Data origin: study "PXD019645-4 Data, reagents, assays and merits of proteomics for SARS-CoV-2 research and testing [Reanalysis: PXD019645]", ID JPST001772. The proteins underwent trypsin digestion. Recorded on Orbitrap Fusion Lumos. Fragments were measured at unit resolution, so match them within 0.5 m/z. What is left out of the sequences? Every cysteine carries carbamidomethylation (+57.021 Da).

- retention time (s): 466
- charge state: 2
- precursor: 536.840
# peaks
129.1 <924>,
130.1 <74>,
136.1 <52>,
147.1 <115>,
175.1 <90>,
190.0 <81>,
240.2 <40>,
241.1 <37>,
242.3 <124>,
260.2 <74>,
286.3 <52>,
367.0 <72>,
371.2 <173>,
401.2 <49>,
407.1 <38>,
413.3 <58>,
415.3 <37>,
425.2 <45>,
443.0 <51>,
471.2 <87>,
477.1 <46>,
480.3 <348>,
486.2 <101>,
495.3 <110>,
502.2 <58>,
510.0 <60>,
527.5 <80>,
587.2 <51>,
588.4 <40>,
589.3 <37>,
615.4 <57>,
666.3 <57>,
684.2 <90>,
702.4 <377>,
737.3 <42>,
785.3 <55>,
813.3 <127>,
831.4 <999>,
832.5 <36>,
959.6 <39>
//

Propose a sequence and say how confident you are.
  IKESLTLLR: 99%

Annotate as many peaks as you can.
mz,ion
175.1,y1 +R
401.2,y3 +LL
502.2,y4 +T
615.4,y5 +L
702.4,y6 +S
831.4,y7 +E
959.6,y8 +K
480.3,y8++
242.3,b2 +IK
371.2,b3 +E
832.5,y7 13C

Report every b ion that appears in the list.
b2 and b3.

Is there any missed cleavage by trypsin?
1 altogether: after K2.

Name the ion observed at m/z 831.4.
The ion at m/z 831.4 is y7, corresponding to the last 7 residues (ESLTLLR), charge 1+.